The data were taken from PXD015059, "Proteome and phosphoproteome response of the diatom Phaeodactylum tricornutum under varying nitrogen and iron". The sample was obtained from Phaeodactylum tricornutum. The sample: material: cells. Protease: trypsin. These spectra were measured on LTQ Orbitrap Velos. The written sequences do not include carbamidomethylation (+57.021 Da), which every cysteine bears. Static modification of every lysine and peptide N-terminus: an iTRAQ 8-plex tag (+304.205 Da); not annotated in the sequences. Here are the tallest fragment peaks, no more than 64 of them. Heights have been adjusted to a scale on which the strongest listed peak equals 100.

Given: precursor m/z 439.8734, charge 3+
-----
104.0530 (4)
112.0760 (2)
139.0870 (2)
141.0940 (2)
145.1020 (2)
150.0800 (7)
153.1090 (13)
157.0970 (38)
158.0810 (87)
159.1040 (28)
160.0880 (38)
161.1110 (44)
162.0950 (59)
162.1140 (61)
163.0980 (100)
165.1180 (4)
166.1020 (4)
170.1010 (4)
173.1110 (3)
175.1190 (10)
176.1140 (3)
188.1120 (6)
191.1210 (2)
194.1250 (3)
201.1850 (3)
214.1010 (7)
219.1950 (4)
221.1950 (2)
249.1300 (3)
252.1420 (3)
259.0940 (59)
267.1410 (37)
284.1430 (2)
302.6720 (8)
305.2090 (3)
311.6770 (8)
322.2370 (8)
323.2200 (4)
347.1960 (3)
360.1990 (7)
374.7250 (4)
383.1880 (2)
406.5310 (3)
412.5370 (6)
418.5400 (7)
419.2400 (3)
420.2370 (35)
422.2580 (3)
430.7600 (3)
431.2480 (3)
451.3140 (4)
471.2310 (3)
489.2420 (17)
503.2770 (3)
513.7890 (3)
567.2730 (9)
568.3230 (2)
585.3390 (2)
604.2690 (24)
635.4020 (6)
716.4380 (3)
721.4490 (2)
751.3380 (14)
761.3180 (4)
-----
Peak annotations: y1 at 175.1190, y3 at 360.1990, y4 at 489.2420, y5 at 604.2690, y6 at 751.3380, b1 at 420.2370, b2 at 567.2730, y4-H2O at 471.2310, b2-CH4SO at 503.2770, prec-CH4SO³⁺ at 418.5400, immonium M at 104.0530
First choice: DM[Oxidation]FDENAR
Probability correct: 90%
Alternative assignments: none
Mods: oxidation on M2; Mass error: +0.8 ppm; Intensity explained: 16%; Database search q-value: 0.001; Species: Phaeodactylum tricornutum; Precursor neutral mass: 1316.598 Da; Residues the ladder does not order: N6-A7